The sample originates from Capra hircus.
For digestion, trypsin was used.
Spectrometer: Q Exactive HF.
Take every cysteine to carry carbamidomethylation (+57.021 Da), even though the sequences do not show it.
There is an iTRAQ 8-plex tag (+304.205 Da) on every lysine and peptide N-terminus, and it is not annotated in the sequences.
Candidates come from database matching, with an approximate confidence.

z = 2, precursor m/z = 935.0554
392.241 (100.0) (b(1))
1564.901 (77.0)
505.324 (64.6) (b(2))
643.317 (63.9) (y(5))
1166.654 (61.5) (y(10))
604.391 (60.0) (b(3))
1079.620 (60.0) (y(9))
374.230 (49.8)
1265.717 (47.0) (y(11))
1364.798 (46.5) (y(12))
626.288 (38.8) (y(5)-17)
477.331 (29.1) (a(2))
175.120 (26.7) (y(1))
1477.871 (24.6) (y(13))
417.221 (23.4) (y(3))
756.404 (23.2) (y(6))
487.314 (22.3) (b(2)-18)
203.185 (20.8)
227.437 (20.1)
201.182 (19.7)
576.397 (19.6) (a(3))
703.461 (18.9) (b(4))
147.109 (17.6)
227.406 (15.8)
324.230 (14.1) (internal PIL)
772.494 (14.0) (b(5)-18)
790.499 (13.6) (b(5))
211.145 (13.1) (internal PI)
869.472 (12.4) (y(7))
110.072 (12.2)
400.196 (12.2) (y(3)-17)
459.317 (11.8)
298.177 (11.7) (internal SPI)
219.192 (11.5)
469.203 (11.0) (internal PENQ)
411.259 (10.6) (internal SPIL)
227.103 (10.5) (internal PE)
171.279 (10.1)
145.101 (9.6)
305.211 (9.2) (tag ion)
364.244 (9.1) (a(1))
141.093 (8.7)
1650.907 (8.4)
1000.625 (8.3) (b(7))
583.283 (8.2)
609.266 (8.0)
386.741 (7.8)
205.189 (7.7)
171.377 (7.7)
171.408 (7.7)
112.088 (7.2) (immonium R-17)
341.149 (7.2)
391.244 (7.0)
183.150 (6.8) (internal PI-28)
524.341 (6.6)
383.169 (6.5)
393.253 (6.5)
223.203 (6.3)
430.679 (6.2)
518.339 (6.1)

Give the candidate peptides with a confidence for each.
{"SIVVSPILIPENQR": "secure, 99%"}

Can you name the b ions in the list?
b1, b2, b3, b4, b5 and b7.

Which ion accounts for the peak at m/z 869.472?
m/z 869.472: y(7), the last 7 residues (LIPENQR), charge 1+.